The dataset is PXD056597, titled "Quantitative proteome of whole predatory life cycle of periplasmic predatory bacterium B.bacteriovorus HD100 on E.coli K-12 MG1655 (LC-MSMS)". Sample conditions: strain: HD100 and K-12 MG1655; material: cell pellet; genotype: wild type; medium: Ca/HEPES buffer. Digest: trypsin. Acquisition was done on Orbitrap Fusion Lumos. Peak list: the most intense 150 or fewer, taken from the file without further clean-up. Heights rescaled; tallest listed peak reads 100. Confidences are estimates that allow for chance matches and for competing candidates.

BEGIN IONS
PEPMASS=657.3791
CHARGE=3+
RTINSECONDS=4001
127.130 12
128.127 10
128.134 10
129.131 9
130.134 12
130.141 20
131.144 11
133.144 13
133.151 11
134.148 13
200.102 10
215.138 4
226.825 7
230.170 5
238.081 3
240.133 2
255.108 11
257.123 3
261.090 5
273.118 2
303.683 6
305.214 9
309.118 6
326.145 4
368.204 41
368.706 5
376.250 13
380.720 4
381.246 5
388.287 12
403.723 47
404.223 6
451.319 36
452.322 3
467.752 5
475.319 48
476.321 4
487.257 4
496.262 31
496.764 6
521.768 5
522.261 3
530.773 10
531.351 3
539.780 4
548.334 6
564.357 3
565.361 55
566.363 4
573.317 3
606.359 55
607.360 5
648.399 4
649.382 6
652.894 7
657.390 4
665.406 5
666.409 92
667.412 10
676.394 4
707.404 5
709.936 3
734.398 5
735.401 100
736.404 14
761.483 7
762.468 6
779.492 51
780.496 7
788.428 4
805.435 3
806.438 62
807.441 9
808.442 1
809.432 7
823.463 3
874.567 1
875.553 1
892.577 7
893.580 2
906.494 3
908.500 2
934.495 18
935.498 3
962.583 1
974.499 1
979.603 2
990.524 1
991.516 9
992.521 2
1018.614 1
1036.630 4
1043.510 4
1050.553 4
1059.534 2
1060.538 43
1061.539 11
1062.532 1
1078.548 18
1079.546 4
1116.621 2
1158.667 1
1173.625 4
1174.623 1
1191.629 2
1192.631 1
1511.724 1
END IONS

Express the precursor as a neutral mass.
Computed: 1969.115 Da. Method: (m/z − 1.00728) × 3.

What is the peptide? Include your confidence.
* (+304.21)-AVMEAQGSILTNK(+304.21) - 99%

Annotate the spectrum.
127.130 (reporter ion), 128.127 (reporter ion), 128.134 (reporter ion), 129.131 (reporter ion), 130.134 (reporter ion), 130.141 (reporter ion), 131.144 (reporter ion), 133.144 (reporter ion), 133.151 (reporter ion), 134.148 (reporter ion), 200.102 (int AQ), 215.138 (int LT), 255.108 (int QGS-H2O), 257.123 (int AQG), 261.090 (int ME), 273.118 (int QGS), 305.214 (tag ion), 376.250 (b1), 381.246 (y4-H2O++), 451.319 (y1), 452.322 (y1 13C), 475.319 (b2), 476.321 (b2 13C), 548.334 (y2-NH3), 565.361 (y2), 566.363 (y2 13C), 606.359 (b3), 607.360 (b3 13C), 648.399 (y3-H2O), 649.382 (y3-NH3), 666.409 (y3), 667.412 (y3 13C), 707.404 (a4), 735.401 (b4), 736.404 (b4 13C), 761.483 (y4-H2O), 762.468 (y4-NH3), 779.492 (y4), 780.496 (y4 13C), 788.428 (b5-H2O), 806.438 (b5), 807.441 (b5 13C), 808.442 (b5 13C2), 874.567 (y5-H2O), 875.553 (y5-NH3), 892.577 (y5), 893.580 (y5 13C), 934.495 (b6), 935.498 (b6 13C), 962.583 (y6-NH3), 974.499 (b7-NH3), 979.603 (y6), 991.516 (b7), 992.521 (b7 13C), 1018.614 (y7-H2O), 1036.630 (y7), 1050.553 (a8), 1060.538 (b8-H2O), 1061.539 (b8-H2O 13C), 1078.548 (b8), 1079.546 (b8 13C), 1173.625 (b9-H2O), 1174.623 (b9-H2O 13C), 1191.629 (b9), 1192.631 (b9 13C)